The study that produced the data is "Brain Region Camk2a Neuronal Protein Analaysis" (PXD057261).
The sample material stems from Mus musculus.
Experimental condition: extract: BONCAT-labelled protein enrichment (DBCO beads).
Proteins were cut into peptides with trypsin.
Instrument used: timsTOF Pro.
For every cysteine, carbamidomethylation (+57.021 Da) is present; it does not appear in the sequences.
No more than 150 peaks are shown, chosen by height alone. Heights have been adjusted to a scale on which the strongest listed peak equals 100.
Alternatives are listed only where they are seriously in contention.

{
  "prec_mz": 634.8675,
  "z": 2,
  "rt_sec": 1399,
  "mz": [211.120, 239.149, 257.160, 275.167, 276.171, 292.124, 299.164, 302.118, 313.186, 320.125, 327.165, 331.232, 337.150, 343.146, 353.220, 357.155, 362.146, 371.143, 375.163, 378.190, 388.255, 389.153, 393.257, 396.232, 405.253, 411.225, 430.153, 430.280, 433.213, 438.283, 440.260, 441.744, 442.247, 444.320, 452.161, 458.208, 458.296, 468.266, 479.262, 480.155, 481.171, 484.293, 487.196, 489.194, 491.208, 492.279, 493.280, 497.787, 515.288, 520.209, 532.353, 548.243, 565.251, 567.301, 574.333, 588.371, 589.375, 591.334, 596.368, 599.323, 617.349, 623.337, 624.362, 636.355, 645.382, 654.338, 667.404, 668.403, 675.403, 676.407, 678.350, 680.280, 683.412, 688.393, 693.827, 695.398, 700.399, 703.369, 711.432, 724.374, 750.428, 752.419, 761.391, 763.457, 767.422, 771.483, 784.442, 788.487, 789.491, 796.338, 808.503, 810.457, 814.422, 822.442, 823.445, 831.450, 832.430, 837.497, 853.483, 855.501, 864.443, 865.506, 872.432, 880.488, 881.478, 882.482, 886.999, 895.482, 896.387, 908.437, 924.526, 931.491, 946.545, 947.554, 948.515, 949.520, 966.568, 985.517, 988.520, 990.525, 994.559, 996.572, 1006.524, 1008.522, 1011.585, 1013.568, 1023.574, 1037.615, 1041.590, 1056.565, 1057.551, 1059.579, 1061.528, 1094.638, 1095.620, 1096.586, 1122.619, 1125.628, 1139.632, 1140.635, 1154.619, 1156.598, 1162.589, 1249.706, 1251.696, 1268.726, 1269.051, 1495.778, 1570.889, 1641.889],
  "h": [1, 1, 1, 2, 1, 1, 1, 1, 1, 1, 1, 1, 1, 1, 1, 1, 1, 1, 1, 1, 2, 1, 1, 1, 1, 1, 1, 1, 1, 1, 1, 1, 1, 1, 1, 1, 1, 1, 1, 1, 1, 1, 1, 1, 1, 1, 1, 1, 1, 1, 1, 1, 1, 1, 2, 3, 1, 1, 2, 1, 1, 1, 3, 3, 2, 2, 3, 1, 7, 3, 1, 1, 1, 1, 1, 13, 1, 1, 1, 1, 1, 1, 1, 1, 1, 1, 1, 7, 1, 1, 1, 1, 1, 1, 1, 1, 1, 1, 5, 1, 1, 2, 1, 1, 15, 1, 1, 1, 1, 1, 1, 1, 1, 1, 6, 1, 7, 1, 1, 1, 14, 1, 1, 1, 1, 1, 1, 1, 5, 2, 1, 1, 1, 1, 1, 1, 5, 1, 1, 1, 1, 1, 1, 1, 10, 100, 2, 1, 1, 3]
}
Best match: ARPLWAWLQK - confident
Chemical formula: C62H93N17O12; Calculated monoisotopic mass: 1267.7190 Da; Precursor mass error: +1.2 ppm; Intensity explained: 63%; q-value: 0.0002; Protein: Reticulon-4 receptor (Rtn4r, Q99PI8); Position in protein: 268-277; Organism: Mus musculus; Observed mass: 1267.720 Da
Explained peaks: b_2-NH3 (211.120) | y_2-H2O (257.160) | y_2 (275.167) | y_2 isotope (276.171) | y_3 (388.255) | b_4 (438.283) | b_8 2+ (497.787) | y_4 (574.333) | a_5 (596.368) | b_5 (624.362) | internal PLWAW (654.338) | a_6 (667.404) | a_6 isotope (668.403) | b_6 (695.398) | internal PLWAWL (767.422) | y_6-NH3 (814.422) | y_6 (831.450) | a_7 (853.483) | b_7-NH3 (864.443) | b_7 (881.478) | b_7 isotope (882.482) | a_8 (966.568) | b_8 (994.559) | y_8 (1041.590) | b_9 (1122.619) | p (1268.726)
Apparently also in the isolation window: DGFCLSGSILAK (2+, m/z 634.32): b_3 (320.125) | y_3 (331.232) | y_4 (444.320) | b_4 (480.155) | y_6 (588.371) | y_7 (675.403) | y_8 (788.487) | y_9 (948.515)